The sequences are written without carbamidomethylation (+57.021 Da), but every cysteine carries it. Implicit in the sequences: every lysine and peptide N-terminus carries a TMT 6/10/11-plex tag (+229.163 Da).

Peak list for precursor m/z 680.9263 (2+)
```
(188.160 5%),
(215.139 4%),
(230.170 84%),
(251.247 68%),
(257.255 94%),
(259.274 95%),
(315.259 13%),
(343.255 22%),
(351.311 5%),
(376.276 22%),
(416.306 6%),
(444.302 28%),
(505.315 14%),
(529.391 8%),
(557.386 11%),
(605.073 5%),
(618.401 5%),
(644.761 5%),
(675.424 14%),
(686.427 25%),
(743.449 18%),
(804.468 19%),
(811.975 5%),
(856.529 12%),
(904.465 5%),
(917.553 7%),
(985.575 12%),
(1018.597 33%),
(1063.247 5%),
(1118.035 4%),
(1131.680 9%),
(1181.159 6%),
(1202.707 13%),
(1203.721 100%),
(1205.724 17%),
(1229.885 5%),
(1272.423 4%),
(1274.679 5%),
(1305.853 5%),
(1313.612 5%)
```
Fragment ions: 376.276 y1, 505.315 y2, 618.401 y3, 675.424 y4, 804.468 y5, 917.553 y6, 1018.597 y7, 343.255 b1, 444.302 b2, 557.386 b3, 686.427 b4, 743.449 b5, 856.529 b6, 985.575 b7, 315.259 a1, 416.306 a2, 529.391 a3, 230.170 intact tag
Sequence: LTIEGLEK, probability 0.99
Calculated mass: 1359.8379 Da | Intensity explained: 43% | Backbone bonds with an ion: 7 of 7 | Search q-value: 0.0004 | From protein: Microtubule-associated protein RP/EB family member 1 (MGAL_10B003077, A0A8B6D1I6) | Residues the ladder does not order: none

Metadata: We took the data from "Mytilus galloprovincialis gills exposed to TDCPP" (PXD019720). The sample was taken from Mytilus galloprovincialis. Recorded for this sample: run type: fraction series; material: gills; mixed conditions: control, solvent control (acetone) and TDCPP 10 µg/L at 7 and 28 days; extract: high pH reversed-phase peptide fraction; fraction: fraction 5. Enzymatic digestion was performed using trypsin. Acquisition instrument: LTQ Orbitrap Elite.